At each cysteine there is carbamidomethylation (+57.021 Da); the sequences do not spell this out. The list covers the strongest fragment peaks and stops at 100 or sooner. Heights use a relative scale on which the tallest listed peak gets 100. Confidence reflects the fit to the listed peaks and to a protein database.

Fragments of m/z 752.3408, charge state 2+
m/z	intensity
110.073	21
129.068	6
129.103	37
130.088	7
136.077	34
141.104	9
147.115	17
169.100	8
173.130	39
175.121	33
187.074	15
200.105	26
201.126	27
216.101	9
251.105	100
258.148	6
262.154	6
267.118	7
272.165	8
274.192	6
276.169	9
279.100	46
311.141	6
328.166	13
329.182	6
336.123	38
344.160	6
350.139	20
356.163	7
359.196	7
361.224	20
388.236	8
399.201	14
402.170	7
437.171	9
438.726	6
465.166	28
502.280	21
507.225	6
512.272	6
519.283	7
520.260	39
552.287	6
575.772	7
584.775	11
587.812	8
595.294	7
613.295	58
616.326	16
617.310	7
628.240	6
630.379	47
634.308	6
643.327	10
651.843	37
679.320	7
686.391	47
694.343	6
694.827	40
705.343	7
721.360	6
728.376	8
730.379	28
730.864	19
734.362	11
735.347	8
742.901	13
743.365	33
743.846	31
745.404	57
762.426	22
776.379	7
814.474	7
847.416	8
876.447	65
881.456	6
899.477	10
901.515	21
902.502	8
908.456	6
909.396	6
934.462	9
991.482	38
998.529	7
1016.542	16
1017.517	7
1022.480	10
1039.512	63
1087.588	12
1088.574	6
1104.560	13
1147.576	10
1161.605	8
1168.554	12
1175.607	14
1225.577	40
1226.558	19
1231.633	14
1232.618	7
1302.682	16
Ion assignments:
175.121: y(1)
274.192: y(2)
388.236: y(3)
502.280: y(4)
630.379: y(5)
745.404: y(6)
876.447: y(7)
438.726: y(7)^2
1039.512: y(8)
520.260: y(8)^2
1168.554: y(9)
584.775: y(9)^2
1225.577: y(10)
613.295: y(10)^2
694.827: y(11)^2
279.100: b(2)
336.123: b(3)
465.166: b(4)
628.240: b(5)
728.376: y(6)-NH3
1022.480: y(8)-NH3
575.772: y(9)-H2O^2
251.105: a(2)
437.171: a(4)
187.074: int. GE
328.166: int. NNV
350.139: int. YGE
136.077: Imm-Y
Putative peptide: DYGEYMDKNNVR [99%]
Modifications: none; Calculated monoisotopic mass: 1502.6460 Da; Share of listed intensity explained: 47%; Precursor neutral mass: 1502.667 Da; Residues whose order the peaks leave open: none

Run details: Sample species: Homo sapiens. The sample: strain: HK-2; material: cells. Proteins were proteolysed with trypsin. Note that the data were acquired on Q Exactive with HCD fragmentation.